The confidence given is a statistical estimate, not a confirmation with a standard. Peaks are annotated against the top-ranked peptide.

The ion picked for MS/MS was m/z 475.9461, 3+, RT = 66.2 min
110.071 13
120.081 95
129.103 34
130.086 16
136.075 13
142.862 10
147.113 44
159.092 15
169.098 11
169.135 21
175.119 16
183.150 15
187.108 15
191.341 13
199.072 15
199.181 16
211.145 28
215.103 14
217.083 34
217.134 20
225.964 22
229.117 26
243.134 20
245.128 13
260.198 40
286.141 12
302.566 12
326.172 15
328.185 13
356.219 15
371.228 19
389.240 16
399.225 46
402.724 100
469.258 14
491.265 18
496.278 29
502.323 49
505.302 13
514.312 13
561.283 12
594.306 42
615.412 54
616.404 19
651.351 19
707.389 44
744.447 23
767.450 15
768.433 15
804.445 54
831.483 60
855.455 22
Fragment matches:
y1 +K 147.113
y2 +I 260.198
y3 +E 389.240
y4 +I 502.323
y5 +I 615.412
y6 +E 744.447
y7 +S 831.483
y9²⁺ +PV 514.312
b2 +LD 229.117
b3 +V 328.185
b4 +A 399.225
b5 +P 496.278
y1-H2O 129.103
y1-NH3 130.086
y3-H2O 371.228
y9-H2O²⁺ 505.302
int. DVA 286.141
int. EII 356.219
Potential peptides:
#1 LDVAPVSEIIEIK | secure
Theoretical neutral mass: 1424.8126 Da
Precursor error: +2.7 ppm
Bonds covered: 11 of 12
Source protein: Electron transfer flavoprotein subunit alpha (ETFA, A0A8D3C5G6)
Position in protein: 128-140
Precursor neutral mass: 1424.816 Da
Residues the ladder does not order: L1-D2

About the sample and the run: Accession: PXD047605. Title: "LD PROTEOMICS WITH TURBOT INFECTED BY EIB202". Taxonomy: Scophthalmus maximus. enzyme=trypsin. Acquired on Q Exactive HF with HCD.